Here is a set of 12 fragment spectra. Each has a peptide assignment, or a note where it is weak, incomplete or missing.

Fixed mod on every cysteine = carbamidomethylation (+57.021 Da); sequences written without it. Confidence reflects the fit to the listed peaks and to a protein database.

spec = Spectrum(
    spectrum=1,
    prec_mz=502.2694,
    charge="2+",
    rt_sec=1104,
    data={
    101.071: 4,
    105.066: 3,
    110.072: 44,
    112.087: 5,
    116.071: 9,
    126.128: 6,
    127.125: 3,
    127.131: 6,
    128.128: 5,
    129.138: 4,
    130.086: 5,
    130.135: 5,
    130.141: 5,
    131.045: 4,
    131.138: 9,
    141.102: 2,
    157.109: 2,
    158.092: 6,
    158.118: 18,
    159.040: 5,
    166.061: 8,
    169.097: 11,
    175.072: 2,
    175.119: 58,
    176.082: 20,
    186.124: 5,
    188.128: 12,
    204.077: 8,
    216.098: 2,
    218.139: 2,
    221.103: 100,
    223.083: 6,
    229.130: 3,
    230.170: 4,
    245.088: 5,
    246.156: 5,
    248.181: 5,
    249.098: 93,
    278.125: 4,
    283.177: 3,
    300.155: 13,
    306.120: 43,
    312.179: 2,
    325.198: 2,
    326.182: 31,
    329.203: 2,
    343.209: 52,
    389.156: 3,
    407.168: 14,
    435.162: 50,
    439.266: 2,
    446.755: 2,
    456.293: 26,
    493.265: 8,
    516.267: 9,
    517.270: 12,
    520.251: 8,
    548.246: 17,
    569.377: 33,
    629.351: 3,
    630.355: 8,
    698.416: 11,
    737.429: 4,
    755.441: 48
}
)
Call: (-17.03)-QHGELLPAR
Estimated probability: 0.99
Peak assignments: y1 at 175.119 | y2 at 246.156 | y3 at 343.209 | y4 at 456.293 | y5 at 569.377 | y6 at 698.416 | y7 at 755.441 | y8++ at 446.755 | b2 at 249.098 | b3 at 306.120 | b4 at 435.162 | b5 at 548.246 | y1-H2O at 157.109 | y1-NH3 at 158.092 | y2-NH3 at 229.130 | y3-H2O at 325.198 | y3-NH3 at 326.182 | y4-NH3 at 439.266 | y7-H2O at 737.429 | a2 at 221.103 | a3 at 278.125 | a4 at 407.168 | a5 at 520.251 | prec-H2O++ at 493.265 | int. PA-CO at 141.102 | int. PA at 169.097 | int. GEL at 300.155 | imm Q at 101.071 | imm H at 110.072 | imm R-NH3 at 112.087

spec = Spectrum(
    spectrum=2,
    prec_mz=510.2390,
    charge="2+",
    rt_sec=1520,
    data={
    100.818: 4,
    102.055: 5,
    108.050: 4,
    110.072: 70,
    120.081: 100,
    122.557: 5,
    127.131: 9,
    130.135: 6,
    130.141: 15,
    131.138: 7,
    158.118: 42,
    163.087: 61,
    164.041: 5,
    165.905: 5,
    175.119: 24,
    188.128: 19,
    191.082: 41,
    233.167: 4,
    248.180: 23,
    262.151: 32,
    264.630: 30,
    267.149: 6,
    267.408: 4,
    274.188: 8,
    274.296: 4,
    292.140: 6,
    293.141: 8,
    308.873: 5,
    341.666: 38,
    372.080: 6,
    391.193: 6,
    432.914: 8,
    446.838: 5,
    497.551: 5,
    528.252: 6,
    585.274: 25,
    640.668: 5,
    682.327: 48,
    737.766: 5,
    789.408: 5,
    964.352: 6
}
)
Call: (+43.01)-FFPGHESR
Estimated probability: 0.99
Peak assignments: y1 at 175.119 | y2 at 262.151 | y3 at 391.193 | y4 at 528.252 | y4++ at 264.630 | y5 at 585.274 | y5++ at 293.141 | y6 at 682.327 | y6++ at 341.666 | b1 at 191.082 | a1 at 163.087 | int. PGH at 292.140 | imm E at 102.055 | imm H at 110.072 | imm F at 120.081

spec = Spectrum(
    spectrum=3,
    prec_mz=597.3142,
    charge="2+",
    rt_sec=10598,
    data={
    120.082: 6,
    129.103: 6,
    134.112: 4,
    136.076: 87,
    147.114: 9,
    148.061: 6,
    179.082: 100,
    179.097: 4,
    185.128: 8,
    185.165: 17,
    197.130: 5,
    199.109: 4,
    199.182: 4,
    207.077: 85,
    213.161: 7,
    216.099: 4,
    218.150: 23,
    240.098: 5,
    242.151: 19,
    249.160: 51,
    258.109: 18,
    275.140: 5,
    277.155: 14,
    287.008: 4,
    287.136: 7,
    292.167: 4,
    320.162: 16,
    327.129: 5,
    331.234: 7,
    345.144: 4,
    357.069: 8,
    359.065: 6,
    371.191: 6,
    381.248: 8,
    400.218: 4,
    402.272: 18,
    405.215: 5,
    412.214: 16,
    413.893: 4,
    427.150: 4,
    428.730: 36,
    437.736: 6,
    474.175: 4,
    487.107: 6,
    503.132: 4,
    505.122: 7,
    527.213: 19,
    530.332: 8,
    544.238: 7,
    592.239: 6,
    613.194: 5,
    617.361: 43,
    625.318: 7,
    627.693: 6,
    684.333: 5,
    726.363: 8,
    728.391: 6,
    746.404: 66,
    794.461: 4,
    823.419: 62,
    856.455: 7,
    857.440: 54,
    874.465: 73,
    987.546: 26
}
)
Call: (+43.01)-YIQESQALAK
Estimated probability: 0.99
Peak assignments: y1 at 147.114 | y2 at 218.150 | y3 at 331.234 | y4 at 402.272 | y5 at 530.332 | y6 at 617.361 | y7 at 746.404 | y8 at 874.465 | y8++ at 437.736 | y9 at 987.546 | b1 at 207.077 | b2 at 320.162 | y1-H2O at 129.103 | y7-H2O at 728.391 | y8-H2O at 856.455 | y8-NH3 at 857.440 | y8-H2O++ at 428.730 | a1 at 179.082 | a2 at 292.167 | int. AL at 185.128 | int. SQ at 216.099 | int. QE-H2O at 240.098 | int. IQ at 242.151 | int. QE at 258.109 | int. SQA at 287.136 | int. IQE at 371.191 | int. SQAL at 400.218 | imm Y at 136.076

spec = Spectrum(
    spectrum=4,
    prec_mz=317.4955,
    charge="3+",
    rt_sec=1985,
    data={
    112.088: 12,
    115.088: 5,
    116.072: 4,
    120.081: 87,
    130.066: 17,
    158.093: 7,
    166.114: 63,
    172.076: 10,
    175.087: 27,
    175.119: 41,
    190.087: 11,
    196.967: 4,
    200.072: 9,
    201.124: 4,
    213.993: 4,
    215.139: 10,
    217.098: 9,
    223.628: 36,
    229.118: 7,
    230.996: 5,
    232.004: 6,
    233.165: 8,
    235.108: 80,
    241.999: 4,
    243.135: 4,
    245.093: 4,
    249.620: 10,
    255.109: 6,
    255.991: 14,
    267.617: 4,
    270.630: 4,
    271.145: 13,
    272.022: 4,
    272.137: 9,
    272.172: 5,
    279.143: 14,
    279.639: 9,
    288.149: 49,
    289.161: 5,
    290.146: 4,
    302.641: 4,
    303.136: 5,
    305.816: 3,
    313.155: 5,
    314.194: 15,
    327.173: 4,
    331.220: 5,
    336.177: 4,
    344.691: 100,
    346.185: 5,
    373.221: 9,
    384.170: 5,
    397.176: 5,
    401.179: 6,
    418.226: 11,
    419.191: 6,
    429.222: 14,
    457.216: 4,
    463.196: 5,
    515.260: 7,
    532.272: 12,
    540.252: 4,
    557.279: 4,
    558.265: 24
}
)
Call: DFLEDRR
Estimated probability: 0.99
Peak assignments: y1 at 175.119 | y2 at 331.220 | y2++ at 166.114 | y3++ at 223.628 | y4++ at 288.149 | y5++ at 344.691 | y6++ at 418.226 | y1-NH3 at 158.093 | y2-NH3 at 314.194 | y3-NH3 at 429.222 | y4-H2O at 557.279 | y4-NH3 at 558.265 | y4-H2O++ at 279.143 | y4-NH3++ at 279.639 | y5-NH3++ at 336.177 | b2-H2O at 245.093 | a2 at 235.108 | int. LE-CO at 215.139 | int. LE at 243.135 | int. DR at 272.137 | int. EDR at 401.179 | imm R-NH3 at 112.088 | imm F at 120.081

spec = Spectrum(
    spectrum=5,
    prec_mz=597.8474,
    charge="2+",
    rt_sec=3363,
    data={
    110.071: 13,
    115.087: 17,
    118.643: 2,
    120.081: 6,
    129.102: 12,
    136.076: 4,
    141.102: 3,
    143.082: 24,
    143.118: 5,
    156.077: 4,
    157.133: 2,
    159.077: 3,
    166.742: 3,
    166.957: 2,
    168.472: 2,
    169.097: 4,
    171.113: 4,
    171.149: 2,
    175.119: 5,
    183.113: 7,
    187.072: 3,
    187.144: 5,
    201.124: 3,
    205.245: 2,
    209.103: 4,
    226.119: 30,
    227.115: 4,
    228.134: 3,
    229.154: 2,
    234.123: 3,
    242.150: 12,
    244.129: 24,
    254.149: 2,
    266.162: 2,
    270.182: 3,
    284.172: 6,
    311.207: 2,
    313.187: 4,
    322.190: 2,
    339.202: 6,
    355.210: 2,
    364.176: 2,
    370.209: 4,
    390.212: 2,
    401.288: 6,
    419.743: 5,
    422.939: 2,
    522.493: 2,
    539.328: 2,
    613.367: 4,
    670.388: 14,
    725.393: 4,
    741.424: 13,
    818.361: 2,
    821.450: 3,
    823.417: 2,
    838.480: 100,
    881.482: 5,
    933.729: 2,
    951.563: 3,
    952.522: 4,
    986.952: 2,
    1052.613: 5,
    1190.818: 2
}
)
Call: (+43.01)-VTLPAGPDILR
Estimated probability: 0.99
Peak assignments: y1 at 175.119 | y3 at 401.288 | y5 at 613.367 | y6 at 670.388 | y7 at 741.424 | y8 at 838.480 | y8++ at 419.743 | y9 at 951.563 | y10 at 1052.613 | b1 at 143.082 | b2 at 244.129 | y8-NH3 at 821.450 | b2-H2O at 226.119 | b3-H2O at 339.202 | a1 at 115.087 | int. PA-CO at 141.102 | int. PA at 169.097

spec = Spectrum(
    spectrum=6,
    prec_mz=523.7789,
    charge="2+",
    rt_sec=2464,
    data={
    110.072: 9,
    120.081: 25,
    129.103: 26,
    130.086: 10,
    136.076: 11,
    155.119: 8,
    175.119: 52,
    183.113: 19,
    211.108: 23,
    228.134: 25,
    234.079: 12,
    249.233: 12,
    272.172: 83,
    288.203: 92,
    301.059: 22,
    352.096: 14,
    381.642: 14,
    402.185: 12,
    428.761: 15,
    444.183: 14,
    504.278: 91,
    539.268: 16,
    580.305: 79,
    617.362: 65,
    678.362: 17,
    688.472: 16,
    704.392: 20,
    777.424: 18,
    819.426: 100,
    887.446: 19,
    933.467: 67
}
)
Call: INN(+0.98)SLSELR
Estimated probability: 0.99
Peak assignments: y1 at 175.119 | y2 at 288.203 | y4 at 504.278 | y5 at 617.362 | y6 at 704.392 | y7 at 819.426 | y8 at 933.467 | b2 at 228.134 | b2-NH3 at 211.108

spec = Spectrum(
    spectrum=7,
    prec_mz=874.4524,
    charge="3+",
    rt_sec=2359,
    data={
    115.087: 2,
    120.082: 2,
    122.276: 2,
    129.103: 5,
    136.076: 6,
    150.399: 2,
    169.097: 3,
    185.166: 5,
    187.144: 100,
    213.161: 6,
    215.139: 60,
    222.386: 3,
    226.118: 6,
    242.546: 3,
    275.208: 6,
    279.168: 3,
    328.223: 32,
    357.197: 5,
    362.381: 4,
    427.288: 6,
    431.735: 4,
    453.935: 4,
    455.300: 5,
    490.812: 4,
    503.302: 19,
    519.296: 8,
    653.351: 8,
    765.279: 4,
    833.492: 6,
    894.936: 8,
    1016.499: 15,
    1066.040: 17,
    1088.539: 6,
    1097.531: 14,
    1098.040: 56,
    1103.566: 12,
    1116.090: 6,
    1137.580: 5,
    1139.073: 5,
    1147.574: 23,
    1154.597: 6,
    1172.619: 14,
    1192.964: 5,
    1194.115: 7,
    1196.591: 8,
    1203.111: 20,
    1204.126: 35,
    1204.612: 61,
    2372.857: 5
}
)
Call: TILVYSRPPCQ(+0.98)PQFSLTEPMKK
Estimated probability: 0.80
Close rivals: TILVYSRPPCQPQ(+0.98)FSLTEPMKK, probability 0.05
Peak assignments (top candidate): y2 at 275.208 | y4 at 503.302 | y11++ at 653.351 | y15++ at 894.936 | y17++ at 1016.499 | y18++ at 1098.040 | y19++ at 1147.574 | y20++ at 1204.126 | b2 at 215.139 | b3 at 328.223 | b4 at 427.288 | b7 at 833.492 | y1-H2O at 129.103 | y19-NH3++ at 1139.073 | a2 at 187.144 | int. LV-CO at 185.166 | int. LV at 213.161 | int. PQ at 226.118 | int. PMK at 357.197 | imm F at 120.082 | imm Y at 136.076

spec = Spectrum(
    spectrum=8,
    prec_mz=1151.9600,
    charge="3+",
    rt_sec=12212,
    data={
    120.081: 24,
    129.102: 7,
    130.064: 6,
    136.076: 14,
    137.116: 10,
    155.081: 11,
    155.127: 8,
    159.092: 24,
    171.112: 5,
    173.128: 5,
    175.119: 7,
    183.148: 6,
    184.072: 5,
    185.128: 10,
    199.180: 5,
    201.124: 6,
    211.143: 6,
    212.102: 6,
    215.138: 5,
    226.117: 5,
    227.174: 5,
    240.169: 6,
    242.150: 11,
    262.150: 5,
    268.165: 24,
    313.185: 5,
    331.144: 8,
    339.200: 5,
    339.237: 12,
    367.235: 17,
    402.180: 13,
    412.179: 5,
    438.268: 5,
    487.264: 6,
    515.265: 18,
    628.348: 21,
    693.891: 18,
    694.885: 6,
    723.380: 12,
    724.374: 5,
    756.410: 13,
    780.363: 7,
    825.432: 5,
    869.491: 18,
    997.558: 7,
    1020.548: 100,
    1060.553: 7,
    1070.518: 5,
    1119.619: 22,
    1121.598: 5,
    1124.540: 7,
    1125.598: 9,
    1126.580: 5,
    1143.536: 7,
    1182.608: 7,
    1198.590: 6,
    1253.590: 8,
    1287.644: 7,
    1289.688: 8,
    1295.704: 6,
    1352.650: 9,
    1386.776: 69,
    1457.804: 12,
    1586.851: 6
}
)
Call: AMQALLQIQQGLQTLQTEAPGLVPSLGSFGISR at M+1
Estimated probability: 0.90
Peak assignments: y1 at 175.119 | y2 at 262.150 | y7 at 723.380 | y10 at 1020.548 | y11 at 1119.619 | y14 at 1386.776 | y14++ at 693.891 | y15 at 1457.804 | y16 at 1586.851 | b3 at 331.144 | b4 at 402.180 | b5 at 515.265 | b6 at 628.348 | b7 at 756.410 | b8 at 869.491 | b9 at 997.558 | b10 at 1125.598 | b12 at 1295.704 | int. PG at 155.081 | int. GL at 171.112 | int. SL-CO at 173.128 | int. AL at 185.128 | int. LL-CO at 199.180 | int. SL at 201.124 | int. TL at 215.138 | int. APG at 226.117 | int. LL at 227.174 | int. LQ at 242.150 | int. PGL at 268.165 | int. QAL at 313.185 | int. APGL at 339.200 | int. PGLV at 367.235 | imm F at 120.081

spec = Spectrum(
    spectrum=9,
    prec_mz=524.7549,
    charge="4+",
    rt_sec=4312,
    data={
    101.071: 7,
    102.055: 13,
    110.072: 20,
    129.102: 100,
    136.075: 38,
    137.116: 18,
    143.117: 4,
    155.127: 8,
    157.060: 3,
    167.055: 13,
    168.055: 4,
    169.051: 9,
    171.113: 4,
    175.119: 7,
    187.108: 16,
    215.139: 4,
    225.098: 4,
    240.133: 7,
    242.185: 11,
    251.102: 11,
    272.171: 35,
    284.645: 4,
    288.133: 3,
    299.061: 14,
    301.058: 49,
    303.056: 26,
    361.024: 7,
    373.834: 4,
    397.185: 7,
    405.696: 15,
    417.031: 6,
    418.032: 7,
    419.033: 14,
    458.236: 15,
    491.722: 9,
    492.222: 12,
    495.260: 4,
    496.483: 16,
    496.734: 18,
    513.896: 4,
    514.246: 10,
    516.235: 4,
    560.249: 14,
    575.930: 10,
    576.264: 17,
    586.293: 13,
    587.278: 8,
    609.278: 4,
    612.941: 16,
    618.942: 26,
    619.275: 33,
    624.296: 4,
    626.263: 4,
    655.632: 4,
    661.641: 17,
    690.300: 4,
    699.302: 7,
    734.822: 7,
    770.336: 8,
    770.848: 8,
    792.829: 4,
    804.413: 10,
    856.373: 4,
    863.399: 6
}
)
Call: IKEWYEKHGN(+0.98)SHQGEPR
Estimated probability: 0.90
Close rivals: IKEWYEKHGNSHQ(+0.98)GEPR, probability 0.10
Peak assignments (top candidate): y1 at 175.119 | y2 at 272.171 | y4 at 458.236 | y5 at 586.293 | y7++ at 405.696 | y9++ at 491.722 | y10++ at 560.249 | y10+++ at 373.834 | y11++ at 624.296 | y13+++ at 513.896 | y14++ at 863.399 | y14+++ at 575.930 | y15+++ at 618.942 | y16+++ at 661.641 | y16++++ at 496.483 | b2 at 242.185 | y5-H2O++ at 284.645 | y7-NH3++ at 397.185 | imm Q at 101.071 | imm E at 102.055 | imm H at 110.072 | imm Y at 136.075 | y16++++ iso1 at 496.734 | y14+++ iso1 at 576.264 | y15+++ iso1 at 619.275

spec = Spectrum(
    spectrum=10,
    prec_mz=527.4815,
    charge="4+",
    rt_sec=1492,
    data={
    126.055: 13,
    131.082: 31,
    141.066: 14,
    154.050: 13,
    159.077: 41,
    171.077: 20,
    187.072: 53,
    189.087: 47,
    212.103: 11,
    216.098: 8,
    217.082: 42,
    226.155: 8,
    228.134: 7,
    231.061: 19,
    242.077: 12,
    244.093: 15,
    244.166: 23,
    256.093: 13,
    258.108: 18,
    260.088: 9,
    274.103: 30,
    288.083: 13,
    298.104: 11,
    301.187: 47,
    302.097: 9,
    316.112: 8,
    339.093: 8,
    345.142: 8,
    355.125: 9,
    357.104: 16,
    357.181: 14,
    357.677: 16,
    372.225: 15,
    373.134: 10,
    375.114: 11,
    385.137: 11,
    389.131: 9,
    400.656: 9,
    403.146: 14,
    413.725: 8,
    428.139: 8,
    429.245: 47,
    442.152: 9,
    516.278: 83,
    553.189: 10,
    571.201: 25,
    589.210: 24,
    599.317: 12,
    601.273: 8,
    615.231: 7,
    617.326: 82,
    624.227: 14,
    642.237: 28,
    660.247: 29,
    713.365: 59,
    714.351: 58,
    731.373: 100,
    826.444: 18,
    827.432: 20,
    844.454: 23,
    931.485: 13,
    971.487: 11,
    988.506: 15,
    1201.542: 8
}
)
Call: SEGEGEAASADDGSLNTSGAGPK
Estimated probability: 0.99
Peak assignments: y2 at 244.166 | y3 at 301.187 | y4 at 372.225 | y5 at 429.245 | y6 at 516.278 | y7 at 617.326 | y8 at 731.373 | y9 at 844.454 | y10 at 931.485 | y11 at 988.506 | b2 at 217.082 | b3 at 274.103 | b4 at 403.146 | b6 at 589.210 | b7 at 660.247 | y2-H2O at 226.155 | y7-H2O at 599.317 | y8-H2O++ at 357.181 | y8-NH3++ at 357.677 | y9-H2O at 826.444 | y9-NH3 at 827.432 | y9-H2O++ at 413.725 | y11-NH3 at 971.487 | y13-NH3 at 1201.542 | y13-NH3++ at 601.273 | b3-H2O at 256.093 | b4-H2O at 385.137 | b6-H2O at 571.201 | b7-H2O at 642.237 | a2 at 189.087 | int. AS-CO at 131.082 | int. AS-H2O at 141.066 | int. AS at 159.077 | int. EG at 187.072 | int. NT at 216.098 | int. LN at 228.134 | int. DD at 231.061 | int. DGS-H2O at 242.077 | int. GEG at 244.093 | int. GEA at 258.108 | int. DGS at 260.088 | int. DDG at 288.083 | int. EGE-H2O at 298.104 | int. ADD at 302.097 | int. EGE at 316.112 | int. ASAD at 345.142 | int. EGEG at 373.134 | int. DDGS at 375.114 | int. SADD at 389.131

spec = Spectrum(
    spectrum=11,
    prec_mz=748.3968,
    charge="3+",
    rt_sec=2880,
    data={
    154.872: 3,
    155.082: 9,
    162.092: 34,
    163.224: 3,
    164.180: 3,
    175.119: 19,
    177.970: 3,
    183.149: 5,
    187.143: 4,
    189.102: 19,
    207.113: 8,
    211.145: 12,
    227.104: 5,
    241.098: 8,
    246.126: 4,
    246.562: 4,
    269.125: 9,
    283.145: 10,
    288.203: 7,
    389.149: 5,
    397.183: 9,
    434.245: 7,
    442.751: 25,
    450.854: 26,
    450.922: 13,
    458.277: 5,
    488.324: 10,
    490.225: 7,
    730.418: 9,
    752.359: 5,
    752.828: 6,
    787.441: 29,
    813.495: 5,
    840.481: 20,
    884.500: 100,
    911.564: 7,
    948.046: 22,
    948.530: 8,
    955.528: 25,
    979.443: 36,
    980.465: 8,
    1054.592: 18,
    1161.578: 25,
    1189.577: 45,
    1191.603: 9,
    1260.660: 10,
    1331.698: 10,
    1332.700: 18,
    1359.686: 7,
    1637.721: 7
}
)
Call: (+42.01)-FCGTFRPAPLVAPGNQVTLR
Estimated probability: 0.90
Peak assignments: y1 at 175.119 | y2 at 288.203 | y4 at 488.324 | y6 at 730.418 | y7 at 787.441 | y8 at 884.500 | y8++ at 442.751 | y9 at 955.528 | y10 at 1054.592 | b8 at 979.443 | b8++ at 490.225 | b10 at 1189.577 | b12 at 1359.686 | a1 at 162.092 | a10 at 1161.578 | a12 at 1331.698 | int. PG at 155.082 | int. PL-CO at 183.149 | int. PL at 211.145 | int. PGN at 269.125 | int. PGNQ at 397.183

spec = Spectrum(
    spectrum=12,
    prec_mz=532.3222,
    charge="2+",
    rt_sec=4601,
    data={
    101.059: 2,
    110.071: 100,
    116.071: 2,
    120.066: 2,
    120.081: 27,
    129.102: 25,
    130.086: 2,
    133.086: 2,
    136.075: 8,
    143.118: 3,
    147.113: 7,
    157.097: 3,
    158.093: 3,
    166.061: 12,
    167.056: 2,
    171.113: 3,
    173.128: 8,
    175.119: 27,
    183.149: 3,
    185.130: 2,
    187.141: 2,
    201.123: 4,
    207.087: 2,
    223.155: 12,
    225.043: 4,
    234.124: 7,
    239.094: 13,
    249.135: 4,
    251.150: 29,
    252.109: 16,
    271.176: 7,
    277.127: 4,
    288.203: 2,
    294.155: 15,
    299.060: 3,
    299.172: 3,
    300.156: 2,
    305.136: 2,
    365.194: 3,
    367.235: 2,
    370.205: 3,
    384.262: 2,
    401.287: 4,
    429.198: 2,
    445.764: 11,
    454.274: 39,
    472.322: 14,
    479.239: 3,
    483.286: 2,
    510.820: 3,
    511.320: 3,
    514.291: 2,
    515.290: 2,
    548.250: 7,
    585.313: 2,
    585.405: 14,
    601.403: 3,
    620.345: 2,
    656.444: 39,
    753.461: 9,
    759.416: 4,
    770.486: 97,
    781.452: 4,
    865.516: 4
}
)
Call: (+43.01)-LHNALALIR
Estimated probability: 0.99
Peak assignments: y1 at 175.119 | y2 at 288.203 | y3 at 401.287 | y4 at 472.322 | y5 at 585.405 | y6 at 656.444 | y7 at 770.486 | y8++ at 454.274 | b1 at 157.097 | b2 at 294.155 | b4 at 479.239 | y1-NH3 at 158.093 | y2-NH3 at 271.176 | y3-NH3 at 384.262 | y7-NH3 at 753.461 | y8-NH3++ at 445.764 | b7-NH3 at 759.416 | a1 at 129.102 | int. AL at 185.130 | int. HN at 252.109 | int. NAL at 299.172 | int. NALA at 370.205 | imm H at 110.071

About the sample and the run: The biological source of the sample is Homo sapiens. The proteins were cleaved with trypsin. The fragmentation method was HCD.